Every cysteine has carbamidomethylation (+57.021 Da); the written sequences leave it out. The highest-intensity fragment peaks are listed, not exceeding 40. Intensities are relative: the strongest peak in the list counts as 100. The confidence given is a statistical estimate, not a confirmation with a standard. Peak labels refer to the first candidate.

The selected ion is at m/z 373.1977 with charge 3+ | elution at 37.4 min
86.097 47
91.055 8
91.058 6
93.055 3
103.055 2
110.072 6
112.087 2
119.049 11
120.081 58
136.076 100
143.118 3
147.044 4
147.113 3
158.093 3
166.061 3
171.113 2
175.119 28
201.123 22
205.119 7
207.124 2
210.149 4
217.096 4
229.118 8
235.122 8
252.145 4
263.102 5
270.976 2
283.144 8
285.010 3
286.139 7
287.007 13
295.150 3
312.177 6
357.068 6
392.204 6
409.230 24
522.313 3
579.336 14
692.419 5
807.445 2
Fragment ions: 175.119 y1 +R | 312.177 y2 +H | 409.230 y3 +P | 205.119 y3^2 | 522.313 y4 +L | 579.336 y5 +G | 692.419 y6 +L | 807.445 y7 +D | 158.093 y1-NH3 | 295.150 y2-NH3 | 392.204 y3-NH3 | 283.144 a2 | 143.118 LG-CO internal | 171.113 LG internal | 201.123 DL-CO internal | 229.118 DL internal | 263.102 FD internal | 286.139 DLG internal | 86.097 imm L/I | 110.072 imm H | 112.087 imm R-NH3 | 120.081 imm F | 136.076 imm Y
Top hit: YFDLGLPHR - almost certain
PTMs: none
Formula: C53H76N14O13
Calculated mass: 1116.5716 Da
Mass error: -0.3 ppm
Bonds covered: 7 of 8
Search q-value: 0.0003
Neutral mass: 1116.571 Da
Stretches of unproven order: Y1-F2

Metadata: Protease for the digest: trypsin. The fragmentation method was HCD.